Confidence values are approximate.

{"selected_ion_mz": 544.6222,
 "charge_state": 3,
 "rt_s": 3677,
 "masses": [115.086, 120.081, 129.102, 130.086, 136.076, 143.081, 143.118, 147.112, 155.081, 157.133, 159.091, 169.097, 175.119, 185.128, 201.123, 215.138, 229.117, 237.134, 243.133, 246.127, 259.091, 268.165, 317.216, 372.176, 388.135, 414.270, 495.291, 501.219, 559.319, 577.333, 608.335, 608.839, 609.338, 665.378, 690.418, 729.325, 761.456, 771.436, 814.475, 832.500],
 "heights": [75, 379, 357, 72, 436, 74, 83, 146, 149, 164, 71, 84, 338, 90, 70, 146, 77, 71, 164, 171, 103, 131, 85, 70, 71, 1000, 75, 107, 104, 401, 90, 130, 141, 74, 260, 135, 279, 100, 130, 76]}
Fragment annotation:
internal AA-CO: 115.086
y1-H2O: 129.102
y1-NH3: 130.086
imm(Y): 136.076
internal AA: 143.081
y1: 147.112
internal PG: 155.081
internal AL-CO: 157.133
internal AL: 185.128
internal LD-CO: 201.123
a2: 215.138
internal LD: 229.117
b2: 243.133
internal EE: 259.091
internal PGL: 268.165
y3: 317.216
b3: 372.176
internal EEE: 388.135
y4: 414.270
b4: 501.219
y5: 577.333
y6: 690.418
b6: 729.325
y7: 761.456
Leading candidate: IEEELDAAALYPGLK - firm, 99%
Modifications: none | Mass error: -0.4 ppm | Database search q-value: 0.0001 | Order taken from the database: I1-E2, L5-D6, G13-L14

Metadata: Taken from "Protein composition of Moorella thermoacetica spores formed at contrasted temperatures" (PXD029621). The sample material stems from Moorella thermoacetica ATCC 39073. Digestion was done with trypsin. Fragmentation was carried out by HCD, with Exactive Plus as the instrument.